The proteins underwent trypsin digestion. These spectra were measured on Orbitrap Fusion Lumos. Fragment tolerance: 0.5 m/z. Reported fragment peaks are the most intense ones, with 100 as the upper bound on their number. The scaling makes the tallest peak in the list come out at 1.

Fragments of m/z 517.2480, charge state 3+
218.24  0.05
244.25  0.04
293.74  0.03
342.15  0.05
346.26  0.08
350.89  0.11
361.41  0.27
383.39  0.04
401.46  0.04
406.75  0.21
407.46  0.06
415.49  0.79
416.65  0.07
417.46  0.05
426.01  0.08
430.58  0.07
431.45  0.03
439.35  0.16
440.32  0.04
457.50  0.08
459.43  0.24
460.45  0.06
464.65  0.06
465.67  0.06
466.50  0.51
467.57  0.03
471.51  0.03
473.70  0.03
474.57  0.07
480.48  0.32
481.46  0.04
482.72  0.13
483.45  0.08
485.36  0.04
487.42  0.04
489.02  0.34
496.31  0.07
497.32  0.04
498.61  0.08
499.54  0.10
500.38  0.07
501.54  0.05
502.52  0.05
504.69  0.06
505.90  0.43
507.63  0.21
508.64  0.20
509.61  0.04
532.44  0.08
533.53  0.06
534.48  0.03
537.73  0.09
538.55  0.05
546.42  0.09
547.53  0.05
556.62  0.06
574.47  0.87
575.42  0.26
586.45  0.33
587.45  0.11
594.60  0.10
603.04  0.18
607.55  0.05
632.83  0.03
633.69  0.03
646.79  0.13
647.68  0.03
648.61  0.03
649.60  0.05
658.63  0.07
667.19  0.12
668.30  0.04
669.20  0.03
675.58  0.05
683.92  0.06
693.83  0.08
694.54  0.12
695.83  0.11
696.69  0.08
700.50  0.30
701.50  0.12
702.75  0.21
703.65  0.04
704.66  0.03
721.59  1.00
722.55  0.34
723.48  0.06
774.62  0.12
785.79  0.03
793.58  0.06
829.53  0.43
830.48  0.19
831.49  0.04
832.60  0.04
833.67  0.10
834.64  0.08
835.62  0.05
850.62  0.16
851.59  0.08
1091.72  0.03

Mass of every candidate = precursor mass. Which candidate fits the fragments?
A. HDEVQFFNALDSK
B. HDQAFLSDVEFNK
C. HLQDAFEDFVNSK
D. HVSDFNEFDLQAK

D: HVSDFNEFDLQAK.

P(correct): 99%
Annotated peaks: y(2) 218.24, b(6) 2+ 350.89, y(6) 2+ 361.41, b(7) 2+ 415.49, y(7) 2+ 426.01, b(4) 439.35, b(4) 13C 440.32, y(4) 459.43, y(4) 13C 460.45, y(8) 2+ 482.72, b(8) 2+ 489.02, b(9) 2+ 546.42, y(5) 574.47, y(5) 13C 575.42, b(5) 586.45, b(5) 13C 587.45, b(10) 2+ 603.04, b(11) 2+ 667.19, b(6) 700.50, b(6) 13C 701.50, b(12) 2+ 702.75, y(6) 721.59, y(6) 13C 722.55, b(7) 829.53, b(7) 13C 830.48, y(7) 850.62, y(7) 13C 851.59, b(9) 1091.72